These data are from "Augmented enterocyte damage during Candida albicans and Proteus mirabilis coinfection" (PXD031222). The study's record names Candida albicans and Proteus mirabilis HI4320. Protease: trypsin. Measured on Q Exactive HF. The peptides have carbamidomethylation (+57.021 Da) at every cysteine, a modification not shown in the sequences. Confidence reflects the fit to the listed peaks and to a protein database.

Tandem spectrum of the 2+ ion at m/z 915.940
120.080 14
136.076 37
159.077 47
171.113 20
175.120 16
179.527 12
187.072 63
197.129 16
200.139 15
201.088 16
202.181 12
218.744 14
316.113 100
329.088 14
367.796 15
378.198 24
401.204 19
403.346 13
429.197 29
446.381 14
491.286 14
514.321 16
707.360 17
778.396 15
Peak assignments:
136.076	immonium Y
159.077	a_2
171.113	IG internal
187.072	b_2
201.088	AE internal
316.113	b_3
378.198	y_4
401.204	a_4
429.197	b_4
491.286	y_5
707.360	y_7
778.396	y_8
Top hit: DAEIIGAYGYASEISSGK
Conf.: very likely
Modifications: none
Protein match: Phosphopentomutase (deoB, B4EWA2)
Observed mass: 1829.865 Da